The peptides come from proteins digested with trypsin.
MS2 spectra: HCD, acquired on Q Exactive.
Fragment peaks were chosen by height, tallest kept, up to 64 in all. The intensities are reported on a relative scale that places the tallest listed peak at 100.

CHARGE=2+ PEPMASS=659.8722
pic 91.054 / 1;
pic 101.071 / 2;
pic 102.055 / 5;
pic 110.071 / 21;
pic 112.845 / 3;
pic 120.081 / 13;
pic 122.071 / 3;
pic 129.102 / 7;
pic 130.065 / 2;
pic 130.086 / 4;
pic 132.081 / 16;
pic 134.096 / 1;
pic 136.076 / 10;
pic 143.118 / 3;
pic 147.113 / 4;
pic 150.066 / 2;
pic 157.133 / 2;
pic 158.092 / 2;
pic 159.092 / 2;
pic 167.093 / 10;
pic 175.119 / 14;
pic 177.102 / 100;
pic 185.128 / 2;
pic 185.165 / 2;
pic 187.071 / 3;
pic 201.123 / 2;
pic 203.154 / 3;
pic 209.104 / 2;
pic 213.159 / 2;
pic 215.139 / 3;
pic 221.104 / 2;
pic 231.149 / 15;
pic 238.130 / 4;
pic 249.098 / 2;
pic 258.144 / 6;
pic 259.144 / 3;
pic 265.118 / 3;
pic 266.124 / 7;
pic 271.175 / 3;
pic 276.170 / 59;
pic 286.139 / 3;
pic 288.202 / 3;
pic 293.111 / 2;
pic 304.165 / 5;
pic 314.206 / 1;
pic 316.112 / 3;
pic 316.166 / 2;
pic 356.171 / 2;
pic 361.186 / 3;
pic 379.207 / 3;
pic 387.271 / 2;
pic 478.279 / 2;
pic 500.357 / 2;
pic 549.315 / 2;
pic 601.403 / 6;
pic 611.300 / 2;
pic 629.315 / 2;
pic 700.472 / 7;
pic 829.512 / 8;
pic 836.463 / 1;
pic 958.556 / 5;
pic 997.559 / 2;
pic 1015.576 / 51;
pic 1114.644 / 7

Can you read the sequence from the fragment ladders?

The precursor sits at m/z 659.8722 with charge 2+, so the neutral mass is 1317.730 Da.

With water plus a proton (19.018) as the starting point, the y ladder from the C-terminus reads:
y1 175.119: +156.101 = R
y2 288.202: +113.083 = L/I
y3 387.271: +99.069 = V
y4 500.357: +113.086 = L/I
y5 601.403: +101.046 = T
y6 700.472: +99.069 = V
y7 829.512: +129.040 = E
y8 958.556: +129.044 = E
y9 1015.576: +57.020 = G
y10 1114.644: +99.068 = V
Beyond the last y ion, up to the whole peptide (MH+): 204.09 = F with the terminal +57.02

b series, reading in from the N-terminus, initial value a proton (1.007):
b2 304.165: +303.158 = a gap consistent with F + R
b3 361.186: +57.021 = G

The peptide assignment is [Carbamidomethyl]-FVGEEVTLVLR, for which the calculated mass is 1317.729 Da. The mass differences alone cannot distinguish L from I.

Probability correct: 85%
Fragment ions: y1 +R = 175.119; y2 +L = 288.202; y3 +V = 387.271; y4 +L = 500.357; y5 +T = 601.403; y6 +V = 700.472; y7 +E = 829.512; y8 +E = 958.556; y9 +G = 1015.576; y10 +V = 1114.644; b2 +[Carbamidomethyl]-FV = 304.165; b3 +G = 361.186; y1-NH3 = 158.092; y2-NH3 = 271.175; y9-H2O = 997.559; y10-NH3^2 = 549.315; a1 = 177.102; a2 = 276.170; int(LV-CO) = 185.165; int(GE) = 187.071; int(VT) = 201.123; int(LV) = 213.159; int(TL) = 215.139; int(VGE) = 286.139; int(VTL) = 314.206; int(GEE) = 316.112; E immonium = 102.055; F immonium = 120.081